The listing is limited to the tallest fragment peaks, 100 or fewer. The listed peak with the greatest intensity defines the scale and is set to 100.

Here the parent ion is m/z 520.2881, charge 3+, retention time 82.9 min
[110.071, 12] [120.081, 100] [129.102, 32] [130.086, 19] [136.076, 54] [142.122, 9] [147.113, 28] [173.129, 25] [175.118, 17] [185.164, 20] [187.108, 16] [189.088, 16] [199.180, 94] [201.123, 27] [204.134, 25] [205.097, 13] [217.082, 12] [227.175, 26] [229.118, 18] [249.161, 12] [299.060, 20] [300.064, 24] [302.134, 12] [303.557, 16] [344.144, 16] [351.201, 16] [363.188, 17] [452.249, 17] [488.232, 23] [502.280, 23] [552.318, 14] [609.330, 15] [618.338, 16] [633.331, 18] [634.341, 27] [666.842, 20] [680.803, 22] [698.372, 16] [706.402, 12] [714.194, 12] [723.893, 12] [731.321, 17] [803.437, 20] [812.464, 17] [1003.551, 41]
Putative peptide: ILDDVSLTHLTFGK
Match confidence: 0.99
Molecular formula: C71H115N17O22; Mass error: +1.4 ppm; Explained intensity: 59%; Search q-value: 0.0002; From protein: Prohibitin 1 (PHB1, Q3T165); Residues: 164-177; Taxon: Bos taurus; Precursor neutral mass: 1557.842 Da; Specificity: one end was not made by the enzyme; Order taken from the database: D4-V5, S6-L7, T8-L10
Ions assigned:
immonium F: 120.08
a2: 199.18
y9: 1003.55
y1-H2O: 129.10
y1: 147.11
int(SL): 201.12
b2: 227.18
y2: 204.13
int(SL-CO): 173.13
y9++: 502.28
y12++: 666.84
y7: 803.44
y1-NH3: 130.09
int(LD): 229.12
y4: 452.25
y2-NH3: 187.11
int(LDD): 344.14
y3: 351.20
y11++: 609.33
int(FG): 205.10
int(DVS): 302.13
immonium H: 110.07

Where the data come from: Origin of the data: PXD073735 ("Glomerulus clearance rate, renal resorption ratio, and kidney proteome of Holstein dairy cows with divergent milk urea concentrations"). The sample was taken from Bos taurus. Recorded for this sample: strain: German Holstein; material: kidney cortex and medulla; medium: total mixed ration, 15% crude protein. The protein sample was treated with trypsin for digestion. Analysis was carried out on Q Exactive HF.